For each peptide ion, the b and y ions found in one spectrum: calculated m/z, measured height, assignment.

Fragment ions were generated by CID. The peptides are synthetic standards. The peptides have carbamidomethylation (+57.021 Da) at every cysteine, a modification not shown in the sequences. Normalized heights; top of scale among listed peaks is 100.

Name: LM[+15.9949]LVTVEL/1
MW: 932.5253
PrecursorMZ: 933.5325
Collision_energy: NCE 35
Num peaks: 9
360.2129 9 y(3)
374.2108 10 b(3)
461.2606 3 y(4)
473.2792 18 b(4)
560.3290 8 y(5)
574.3269 18 b(5)
673.4131 100 y(6)
802.4379 51 b(7)
820.4485 4 y(7)

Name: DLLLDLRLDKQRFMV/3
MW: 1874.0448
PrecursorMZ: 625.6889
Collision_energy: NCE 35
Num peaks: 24
229.1183 10 b(2)
342.2024 8 b(3)
396.1952 2 y(3)
404.7285 7 y(6)²⁺
455.2864 3 b(4)
518.7841 4 y(8)²⁺
534.3084 2 b(9)²⁺
552.2963 4 y(4)
570.3134 2 b(5)
596.8346 4 y(9)²⁺
598.3559 7 b(10)²⁺
653.3766 15 y(10)²⁺
680.3549 4 y(5)
710.8901 42 y(11)²⁺
740.4357 1 b(12)²⁺
767.4321 95 y(12)²⁺
808.4498 4 y(6)
813.9699 2 b(13)²⁺
823.9742 100 y(13)²⁺
839.4985 3 b(7)
879.4902 6 b(14)²⁺
880.5162 2 y(14)²⁺
1036.5608 4 y(8)
1067.6095 3 b(9)

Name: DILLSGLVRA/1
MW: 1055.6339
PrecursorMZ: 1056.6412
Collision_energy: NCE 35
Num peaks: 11
342.2024 2 b(3)
455.2864 1 b(4)
515.3300 2 y(5)
599.3399 6 b(6)
602.3621 4 y(6)
712.4240 7 b(7)
715.4461 3 y(7)
811.4924 4 b(8)
828.5302 5 y(8)
941.6143 100 y(9)
967.5935 19 b(9)

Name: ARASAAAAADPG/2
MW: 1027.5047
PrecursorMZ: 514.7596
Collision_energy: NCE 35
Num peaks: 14
173.0921 30 y(2)
288.1190 12 y(3)
335.6852 4 b(8)²⁺
359.1561 2 y(4)
371.2037 3 b(9)²⁺
428.7172 16 b(10)²⁺
430.1932 5 y(5)
477.2436 11 b(11)²⁺
501.2303 2 y(6)
528.2889 4 b(6)
599.3260 10 b(7)
670.3631 9 b(8)
741.4002 25 b(9)
856.4272 100 b(10)

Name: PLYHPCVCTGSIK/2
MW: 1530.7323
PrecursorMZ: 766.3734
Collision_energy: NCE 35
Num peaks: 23
374.2074 6 b(3)
404.2504 2 y(4)
505.2980 4 y(5)
511.2664 24 b(4)
564.7519 1 b(9)²⁺
579.7734 11 y(10)²⁺
593.2626 1 b(10)²⁺
608.3191 2 b(5)
636.7786 2 b(11)²⁺
661.3050 17 y(11)²⁺
665.3287 4 y(6)
693.3207 2 b(12)²⁺
717.8470 8 y(12)²⁺
867.4182 3 b(7)
924.4277 4 y(8)
1021.4805 100 y(9)
1027.4489 3 b(8)
1128.4965 1 b(9)
1158.5394 13 y(10)
1185.5179 1 b(10)
1272.5500 3 b(11)
1321.6028 3 y(11)
1385.6340 4 b(12)

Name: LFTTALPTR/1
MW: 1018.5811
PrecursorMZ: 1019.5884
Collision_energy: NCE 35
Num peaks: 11
362.2074 11 b(3)
373.2194 92 y(3)
486.3035 69 y(4)
534.2922 69 b(5)
557.3406 81 y(5)
647.3763 44 b(6)
658.3882 100 y(6)
744.4291 12 b(7)
759.4359 98 y(7)
845.4767 8 b(8)
906.5043 47 y(8)